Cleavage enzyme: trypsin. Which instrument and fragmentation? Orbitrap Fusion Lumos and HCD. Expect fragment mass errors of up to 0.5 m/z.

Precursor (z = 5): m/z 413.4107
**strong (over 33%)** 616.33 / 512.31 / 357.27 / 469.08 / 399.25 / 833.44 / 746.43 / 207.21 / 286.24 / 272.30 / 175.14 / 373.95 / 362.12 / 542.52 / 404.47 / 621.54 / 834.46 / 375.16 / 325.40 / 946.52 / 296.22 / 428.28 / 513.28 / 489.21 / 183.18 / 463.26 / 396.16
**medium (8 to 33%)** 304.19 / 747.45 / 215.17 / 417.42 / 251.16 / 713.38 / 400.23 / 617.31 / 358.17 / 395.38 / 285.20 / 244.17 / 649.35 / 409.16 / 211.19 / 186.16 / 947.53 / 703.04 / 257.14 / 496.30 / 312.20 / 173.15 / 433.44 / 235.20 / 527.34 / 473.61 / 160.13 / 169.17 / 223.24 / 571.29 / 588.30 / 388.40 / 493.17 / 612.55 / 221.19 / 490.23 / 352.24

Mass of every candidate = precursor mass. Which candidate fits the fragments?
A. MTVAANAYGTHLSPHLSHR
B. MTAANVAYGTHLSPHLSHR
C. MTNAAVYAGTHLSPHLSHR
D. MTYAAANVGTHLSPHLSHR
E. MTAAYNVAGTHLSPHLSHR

MTAANVAYGTHLSPHLSHR, option B.

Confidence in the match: 0.99
Assigned peaks:
y_1	175.14
b_2-H2O	215.17
b_3	304.19
y_2	312.20
y_9³⁺	362.12
y_3	399.25
y_3 13C	400.23
y_7²⁺	417.42
y_12³⁺	469.08
b_5	489.21
b_5 13C	490.23
y_4	512.31
y_4 13C	513.28
y_9²⁺	542.52
b_6-NH3	571.29
b_6	588.30
y_11²⁺	621.54
y_5	649.35
y_12²⁺	703.04
y_6	746.43
y_6 13C	747.45
y_7	833.44
y_7 13C	834.46
y_8	946.52
y_8 13C	947.53